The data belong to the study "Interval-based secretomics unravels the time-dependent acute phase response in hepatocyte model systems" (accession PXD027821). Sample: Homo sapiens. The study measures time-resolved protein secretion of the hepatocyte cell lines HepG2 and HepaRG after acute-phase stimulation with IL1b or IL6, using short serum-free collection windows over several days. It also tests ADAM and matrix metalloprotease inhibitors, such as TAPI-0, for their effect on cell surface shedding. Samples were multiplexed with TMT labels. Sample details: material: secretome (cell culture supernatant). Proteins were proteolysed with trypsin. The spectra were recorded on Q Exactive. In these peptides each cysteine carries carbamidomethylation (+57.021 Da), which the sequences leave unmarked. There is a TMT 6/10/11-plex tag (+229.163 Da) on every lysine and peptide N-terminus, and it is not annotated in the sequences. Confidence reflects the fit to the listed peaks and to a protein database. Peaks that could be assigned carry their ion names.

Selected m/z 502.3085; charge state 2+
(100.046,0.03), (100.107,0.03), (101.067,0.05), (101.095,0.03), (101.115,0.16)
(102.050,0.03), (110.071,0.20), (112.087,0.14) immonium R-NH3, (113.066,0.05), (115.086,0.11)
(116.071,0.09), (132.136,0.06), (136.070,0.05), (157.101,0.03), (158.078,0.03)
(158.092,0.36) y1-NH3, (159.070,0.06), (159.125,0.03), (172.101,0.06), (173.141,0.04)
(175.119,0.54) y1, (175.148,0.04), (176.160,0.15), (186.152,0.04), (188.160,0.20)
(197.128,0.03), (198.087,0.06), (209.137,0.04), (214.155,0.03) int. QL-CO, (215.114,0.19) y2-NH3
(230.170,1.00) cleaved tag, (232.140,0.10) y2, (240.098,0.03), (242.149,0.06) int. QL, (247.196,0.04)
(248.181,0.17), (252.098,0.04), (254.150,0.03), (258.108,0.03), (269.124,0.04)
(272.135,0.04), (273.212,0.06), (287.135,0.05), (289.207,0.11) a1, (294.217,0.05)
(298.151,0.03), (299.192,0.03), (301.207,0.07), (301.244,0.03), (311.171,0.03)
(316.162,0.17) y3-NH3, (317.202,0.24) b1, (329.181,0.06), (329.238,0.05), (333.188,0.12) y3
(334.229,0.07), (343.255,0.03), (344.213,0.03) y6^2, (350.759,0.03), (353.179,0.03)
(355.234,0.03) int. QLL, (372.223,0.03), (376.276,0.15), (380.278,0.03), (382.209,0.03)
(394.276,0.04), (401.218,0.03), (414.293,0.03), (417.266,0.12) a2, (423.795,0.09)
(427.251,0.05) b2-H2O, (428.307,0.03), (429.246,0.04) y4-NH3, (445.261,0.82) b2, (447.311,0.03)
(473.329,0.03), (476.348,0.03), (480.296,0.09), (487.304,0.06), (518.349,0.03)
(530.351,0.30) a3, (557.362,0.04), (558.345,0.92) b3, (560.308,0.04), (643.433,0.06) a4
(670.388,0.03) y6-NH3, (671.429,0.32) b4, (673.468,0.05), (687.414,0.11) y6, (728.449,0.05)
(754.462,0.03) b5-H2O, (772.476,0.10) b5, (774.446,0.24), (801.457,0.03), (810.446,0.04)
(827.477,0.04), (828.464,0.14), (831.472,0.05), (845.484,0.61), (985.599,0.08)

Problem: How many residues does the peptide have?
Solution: The peptide is 7 residues long.

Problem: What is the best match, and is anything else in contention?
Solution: SQLLTGR (0.95)

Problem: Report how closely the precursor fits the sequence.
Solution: With a calculated m/z of 502.3085, the error comes to 0.0 ppm.